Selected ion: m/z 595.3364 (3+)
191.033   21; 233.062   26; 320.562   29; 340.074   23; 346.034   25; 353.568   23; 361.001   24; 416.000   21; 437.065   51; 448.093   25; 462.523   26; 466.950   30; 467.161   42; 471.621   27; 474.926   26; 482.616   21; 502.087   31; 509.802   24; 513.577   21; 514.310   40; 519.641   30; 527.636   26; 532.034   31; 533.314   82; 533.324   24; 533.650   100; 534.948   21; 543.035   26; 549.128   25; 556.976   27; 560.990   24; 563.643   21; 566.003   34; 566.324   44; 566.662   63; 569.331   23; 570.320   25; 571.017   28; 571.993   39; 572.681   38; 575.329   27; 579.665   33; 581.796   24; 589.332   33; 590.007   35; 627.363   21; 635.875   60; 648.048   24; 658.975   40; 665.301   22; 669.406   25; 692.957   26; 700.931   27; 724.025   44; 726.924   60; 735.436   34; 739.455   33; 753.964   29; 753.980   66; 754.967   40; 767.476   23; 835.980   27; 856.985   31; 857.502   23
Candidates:
  ADGAAKAEPKRRSARLS (confidence 90%)
PTMs: none; Chemical formula: C73H130N28O24; Precursor error: +3.4 ppm; Explained intensity: 15%; Bonds covered: 4 of 16; Protein's organism: Mus musculus; Order taken from the database: D2-A4, A5-K6, A7-R12, S13-S17
What each peak is: y5 at 533.314, prec-18^3+ at 589.332, y11-17^2+ at 627.363, y11^2+ at 635.875, y13-17^2+ at 726.924, y13^2+ at 735.436, y16^2+ at 856.985

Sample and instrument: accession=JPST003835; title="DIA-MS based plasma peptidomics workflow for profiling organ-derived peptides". Taxon: Mus musculus. Which protease was used? None; the peptides were measured undigested. MS/MS acquired on timsTOF HT.